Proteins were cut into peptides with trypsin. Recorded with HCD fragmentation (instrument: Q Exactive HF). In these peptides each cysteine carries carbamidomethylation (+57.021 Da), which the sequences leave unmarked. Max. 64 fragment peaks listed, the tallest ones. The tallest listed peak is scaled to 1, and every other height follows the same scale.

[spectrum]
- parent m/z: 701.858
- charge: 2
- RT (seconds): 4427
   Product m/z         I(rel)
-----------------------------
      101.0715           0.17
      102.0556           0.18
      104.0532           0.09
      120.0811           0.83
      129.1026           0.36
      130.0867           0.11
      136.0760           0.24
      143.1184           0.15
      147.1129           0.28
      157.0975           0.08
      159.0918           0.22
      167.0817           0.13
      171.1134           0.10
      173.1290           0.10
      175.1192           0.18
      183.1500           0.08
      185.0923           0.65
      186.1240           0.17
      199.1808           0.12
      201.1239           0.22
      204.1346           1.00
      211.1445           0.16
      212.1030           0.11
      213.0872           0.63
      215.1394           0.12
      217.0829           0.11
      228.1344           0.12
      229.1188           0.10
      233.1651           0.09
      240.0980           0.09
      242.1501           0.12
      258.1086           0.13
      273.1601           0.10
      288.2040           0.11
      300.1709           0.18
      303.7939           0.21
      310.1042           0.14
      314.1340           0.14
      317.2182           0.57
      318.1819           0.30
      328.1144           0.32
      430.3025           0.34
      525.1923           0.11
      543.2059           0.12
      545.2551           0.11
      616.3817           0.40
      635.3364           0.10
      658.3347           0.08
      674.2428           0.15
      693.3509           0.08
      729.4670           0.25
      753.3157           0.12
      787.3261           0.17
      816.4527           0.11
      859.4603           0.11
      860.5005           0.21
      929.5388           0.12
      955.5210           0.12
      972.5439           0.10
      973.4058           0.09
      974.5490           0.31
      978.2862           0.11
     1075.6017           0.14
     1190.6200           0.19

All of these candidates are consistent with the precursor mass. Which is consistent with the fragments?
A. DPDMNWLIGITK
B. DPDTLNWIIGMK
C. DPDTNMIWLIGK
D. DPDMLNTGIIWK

Option C, DPDTNMIWLIGK.

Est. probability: 0.99
Annotation: y1 = 147.1129; y2 = 204.1346; y3 = 317.2182; y4 = 430.3025; y5 = 616.3817; y6 = 729.4670; y7 = 860.5005; y8 = 974.5490; y9 = 1075.6017; y10 = 1190.6200; b2 = 213.0872; b3 = 328.1144; b5 = 543.2059; b6 = 674.2428; b7 = 787.3261; b8 = 973.4058; y1-H2O = 129.1026; y1-NH3 = 130.0867; y2-H2O = 186.1240; y11-H2O++ = 635.3364; b3-H2O = 310.1042; b5-H2O = 525.1923; a2 = 185.0923; int. IG-CO = 143.1184; int. IG = 171.1134; int. DT = 217.0829; int. IW = 300.1709; int. PDT = 314.1340; int. NMIW = 545.2551; imm M = 104.0532; imm W = 159.0918